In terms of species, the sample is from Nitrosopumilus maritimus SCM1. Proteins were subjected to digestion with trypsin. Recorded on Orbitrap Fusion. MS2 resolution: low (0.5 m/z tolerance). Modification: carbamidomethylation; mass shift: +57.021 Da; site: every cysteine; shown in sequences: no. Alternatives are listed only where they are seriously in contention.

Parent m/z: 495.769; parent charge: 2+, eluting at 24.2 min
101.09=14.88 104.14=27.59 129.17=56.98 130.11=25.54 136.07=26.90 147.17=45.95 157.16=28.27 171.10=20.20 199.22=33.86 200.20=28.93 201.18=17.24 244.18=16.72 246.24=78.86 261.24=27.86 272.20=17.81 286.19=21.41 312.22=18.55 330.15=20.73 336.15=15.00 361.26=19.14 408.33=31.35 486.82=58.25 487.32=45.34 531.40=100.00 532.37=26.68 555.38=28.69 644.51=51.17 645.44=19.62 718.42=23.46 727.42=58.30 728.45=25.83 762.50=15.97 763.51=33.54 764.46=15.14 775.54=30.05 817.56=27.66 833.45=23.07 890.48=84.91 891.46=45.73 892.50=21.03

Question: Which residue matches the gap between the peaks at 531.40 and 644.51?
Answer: Between the peaks lies a gap of 113.11, matching leucine or isoleucine (L/I), for which the residue mass is 113.08.

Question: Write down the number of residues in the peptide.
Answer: 9 amino acid residues.

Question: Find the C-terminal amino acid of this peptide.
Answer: K, lysine.

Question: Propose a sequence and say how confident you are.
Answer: QSMLGLDVK
Conf.: 99%
Other possibilities: n/a

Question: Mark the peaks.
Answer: a1 (101.09), immonium M (104.14), y1-H2O (129.17), y1 (147.17), b2-NH3 (199.22), y2 (246.24), b3-NH3 (330.15), y3 (361.26), precursor-H2O 2+ (486.82), y5 (531.40), y5 iso1 (532.37), y6 (644.51), y6 iso1 (645.44), b7-H2O (727.42), b7-H2O iso1 (728.45), y7 (775.54)

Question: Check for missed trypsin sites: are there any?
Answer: No, none.

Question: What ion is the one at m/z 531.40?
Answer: The signal at m/z 531.40 is annotated y5: the last 5 residues (GLDVK), charge 1+.

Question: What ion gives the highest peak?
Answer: The peak at m/z 531.40 belongs to y5, i.e. the last 5 residues (GLDVK), charge 1+.

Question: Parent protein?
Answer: pyridoxal 5'-phosphate synthase (glutamine hydrolyzing) (Nmar_1479, A9A4S1), residues 301 to 309.